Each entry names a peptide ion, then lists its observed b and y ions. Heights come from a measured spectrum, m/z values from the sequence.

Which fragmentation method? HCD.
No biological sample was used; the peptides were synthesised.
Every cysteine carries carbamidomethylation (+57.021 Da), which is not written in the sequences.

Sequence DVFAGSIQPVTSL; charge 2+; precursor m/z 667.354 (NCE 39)
132.102 <0.71>[y1] 215.103 <0.98>[b2] 219.134 <1.00>[y2] 320.182 <0.32>[y3] 362.171 <0.60>[b3]
433.208 <0.20>[b4] 490.230 <0.11>[b5] 516.303 <0.46>[y5] 577.262 <0.14>[b6]

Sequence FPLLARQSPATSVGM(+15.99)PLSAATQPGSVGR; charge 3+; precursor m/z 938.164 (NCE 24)
175.119 <0.02>[y1] 232.140 <0.13>[y2] 245.128 <0.04>[b2] 286.661 <0.01>[y6++] 331.209 <0.05>[y3]
350.690 <0.01>[y7++] 358.213 <0.05>[b3] 418.241 <0.02>[y4] 457.266 <0.01>[b8++] 471.297 <0.04>[b4]
475.262 <0.03>[y5] 505.793 <0.01>[b9++] 515.767 <0.01>[y11++] 541.311 <0.04>[b10++] 542.334 <0.02>[b5]
572.309 <1.00>[y12++] 572.315 <1.00>[y6] 591.835 <0.07>[b11++] 620.836 <0.77>[y13++] 635.351 <0.15>[b12++]
684.885 <0.09>[b13++] 694.354 <0.15>[y14++] 698.435 <0.04>[b6] 700.374 <0.20>[y7] 713.396 <0.43>[b14++]
722.864 <0.09>[y15++] 772.398 <0.05>[y16++] 786.914 <0.76>[b15++] 801.421 <0.34>[y8] 815.914 <0.03>[y17++]
826.493 <0.04>[b7] 835.440 <0.05>[b16++] 866.438 <0.02>[y18++] 872.458 <0.37>[y9] 891.982 <0.24>[b17++]
901.957 <0.08>[y19++] 913.525 <0.18>[b8] 935.498 <0.12>[b18++] 943.496 <0.35>[y10] 950.483 <0.08>[y20++]
971.017 <0.05>[b19++] 993.999 <0.01>[y21++] 1006.535 <0.09>[b20++] 1030.528 <0.45>[y11] 1057.059 <0.05>[b21++]
1081.615 <0.07>[b10] 1121.089 <0.11>[b22++] 1136.079 <0.01>[y23++] 1143.612 <0.08>[y12] 1171.598 <0.03>[y24++]
1182.663 <0.09>[b11] 1228.140 <0.03>[y25++] 1240.664 <0.67>[y13] 1269.695 <0.06>[b12] 1284.682 <0.02>[y26++]
1368.763 <0.15>[b13] 1387.700 <0.03>[y14] 1425.785 <0.08>[b14] 1444.721 <0.12>[y15] 1543.790 <0.01>[y16]
1572.820 <0.21>[b15]

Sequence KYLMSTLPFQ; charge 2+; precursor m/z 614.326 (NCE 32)
147.076 <1.00>[y1] 294.145 <0.30>[y2] 391.198 <0.73>[y3] 405.250 <0.06>[b3] 504.282 <0.04>[y4]
536.290 <0.08>[b4] 623.322 <0.04>[b5] 724.370 <0.13>[b6] 837.454 <0.52>[b7] 934.507 <0.05>[b8]
1081.575 <0.16>[b9]

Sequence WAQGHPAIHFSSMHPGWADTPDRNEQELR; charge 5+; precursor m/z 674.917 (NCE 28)
175.119 <0.22>[y1] 258.124 <0.09>[b2] 288.203 <0.29>[y2] 472.749 <0.19>[y7++] 499.751 <0.05>[b9++]
530.263 <0.05>[y8++] 545.304 <0.06>[y4] 562.265 <0.03>[b15+++] 578.789 <0.09>[y9++] 581.272 <0.05>[b16+++]
595.283 <0.59>[y15+++] 629.313 <1.00>[y10++] 660.318 <0.11>[b12++] 674.347 <0.40>[y5] 686.826 <0.21>[y11++]
722.345 <0.32>[y12++] 742.671 <0.10>[y19+++] 748.353 <0.11>[b7] 788.390 <0.06>[y6] 791.694 <0.14>[y20+++]
794.367 <0.10>[b14++] 815.384 <0.36>[y13++] 837.380 <0.18>[y21+++] 843.895 <0.46>[y14++] 861.437 <0.09>[b8]
871.404 <0.08>[b16++] 875.075 <0.05>[y22+++] 892.422 <0.80>[y15++] 931.105 <0.18>[y24+++] 944.491 <0.09>[y7]
960.951 <0.07>[y16++] 964.444 <0.05>[b17++] 1069.987 <0.06>[y18++] 1113.503 <0.08>[y19++] 1187.037 <0.07>[y20++]

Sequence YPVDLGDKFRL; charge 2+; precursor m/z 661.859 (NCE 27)
132.102 <0.03>[y1] 261.123 <0.18>[b2] 360.192 <0.11>[b3] 424.753 <0.05>[y7++] 475.219 <0.14>[b4]
482.267 <0.05>[y8++] 531.801 <0.14>[y9++] 563.366 <0.12>[y4] 580.327 <1.00>[y10++] 588.303 <0.08>[b5]
596.311 <0.08>[b10++] 678.393 <0.04>[y5] 735.415 <0.19>[y6] 760.351 <0.08>[b7] 848.499 <0.16>[y7]
963.526 <0.34>[y8] 1062.594 <0.25>[y9] 1159.647 <0.07>[y10]

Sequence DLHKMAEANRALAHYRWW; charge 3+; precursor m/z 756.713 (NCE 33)
205.097 <0.07>[y1] 229.118 <0.02>[b2] 366.177 <0.47>[b3] 391.176 <0.03>[y2] 424.204 <0.02>[y5++]
459.722 <0.01>[y6++] 494.272 <0.11>[b4] 547.278 <0.01>[y3] 583.790 <0.02>[b10++] 625.313 <0.07>[b5]
629.833 <0.02>[y9++] 675.851 <0.01>[b12++] 686.855 <0.02>[y10++] 696.350 <0.02>[b6] 710.341 <0.04>[y4]
711.370 <0.03>[b13++] 722.373 <0.18>[y11++] 779.899 <0.01>[b14++] 786.895 <0.11>[y12++] 822.413 <0.38>[y13++]
825.392 <0.01>[b7] 847.400 <0.05>[y5] 887.933 <1.00>[y14++] 918.437 <0.05>[y6] 951.981 <0.81>[y15++]
1020.510 <0.09>[y16++] 1031.521 <0.03>[y7] 1032.521 <0.02>[b17++] 1102.558 <0.04>[y8]

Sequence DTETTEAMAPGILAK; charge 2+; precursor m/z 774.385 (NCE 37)
147.113 <0.14>[y1] 217.082 <0.23>[b2] 218.150 <0.17>[y2] 331.234 <0.35>[y3] 346.124 <0.10>[b3]
444.318 <0.05>[y4] 447.172 <0.06>[b4] 501.340 <0.05>[y5] 598.392 <1.00>[y6] 669.429 <0.30>[y7]
800.470 <0.15>[y8] 871.507 <0.21>[y9] 1000.550 <0.09>[y10] 1101.597 <0.08>[y11] 1202.645 <0.02>[y12]

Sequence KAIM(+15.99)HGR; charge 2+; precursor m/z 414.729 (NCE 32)
175.119 <0.98>[y1] 200.139 <1.00>[b2] 232.140 <0.13>[y2] 258.621 <0.08>[y4++] 313.223 <0.10>[b3]
315.163 <0.15>[y5++] 369.199 <0.60>[y3] 516.235 <0.47>[y4] 629.319 <0.66>[y5] 700.356 <0.95>[y6]

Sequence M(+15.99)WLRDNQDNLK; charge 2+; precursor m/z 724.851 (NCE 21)
147.113 <0.48>[y1] 260.197 <0.31>[y2] 374.240 <0.93>[y3] 595.256 <1.00>[b9++] 651.798 <0.57>[b10++]
731.368 <0.48>[y6] 1075.463 <0.91>[b8] 1189.505 <0.49>[b9] 1302.590 <0.59>[b10]

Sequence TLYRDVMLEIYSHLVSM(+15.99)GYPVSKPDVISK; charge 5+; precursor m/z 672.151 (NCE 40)
147.113 <0.47>[y1] 215.139 <0.90>[b2] 234.145 <0.67>[y2] 329.692 <0.04>[y6++] 347.229 <0.28>[y3]
374.703 <0.07>[b6++] 437.256 <0.11>[y8++] 446.297 <0.26>[y4] 486.790 <0.06>[y9++] 535.316 <0.40>[y10++]
649.330 <0.69>[b5] 658.377 <1.00>[y6] 748.399 <0.81>[b6] 762.392 <0.09>[y14++] 786.472 <0.12>[y7]
811.406 <0.13>[b13++] 811.927 <0.06>[y15++] 868.469 <0.09>[y16++] 873.504 <0.50>[y8] 879.439 <0.89>[b7]
972.572 <0.13>[y9] 992.523 <0.22>[b8] 1069.625 <0.57>[y10] 1121.566 <0.17>[b9] 1484.745 <0.05>[b12]

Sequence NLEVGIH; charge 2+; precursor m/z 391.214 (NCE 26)
156.077 <0.89>[y1] 228.134 <0.40>[b2] 269.161 <0.09>[y2] 277.650 <0.01>[y5++] 326.182 <0.43>[y3]
334.192 <0.07>[y6++] 357.177 <0.14>[b3] 425.251 <0.65>[y4] 456.245 <0.01>[b4] 513.267 <0.01>[b5]
554.293 <1.00>[y5] 667.377 <0.10>[y6]

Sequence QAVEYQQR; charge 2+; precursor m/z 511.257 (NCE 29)
175.119 <0.14>[y1] 200.103 <0.26>[b2] 297.653 <0.04>[y4++] 299.171 <0.17>[b3] 303.178 <0.23>[y2]
362.175 <0.03>[y5++] 411.709 <0.07>[y6++] 428.214 <0.02>[b4] 431.236 <0.46>[y3] 591.277 <0.01>[b5]
594.299 <0.99>[y4] 723.342 <1.00>[y5] 822.410 <0.84>[y6] 847.394 <0.01>[b7] 893.448 <0.14>[y7]

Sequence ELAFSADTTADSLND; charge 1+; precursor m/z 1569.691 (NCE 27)
548.271 <0.19>[b5] 619.309 <0.28>[b6] 634.268 <0.23>[y6] 734.336 <0.50>[b7] 735.316 <0.44>[y7]
835.383 <0.82>[b8] 836.363 <0.46>[y8] 936.431 <0.44>[b9] 951.390 <0.31>[y9] 1007.468 <0.36>[b10]
1109.459 <0.61>[y11] 1122.495 <1.00>[b11] 1209.527 <0.73>[b12] 1256.528 <0.43>[y12] 1322.611 <0.44>[b13]
1327.565 <0.42>[y13] 1436.654 <0.31>[b14]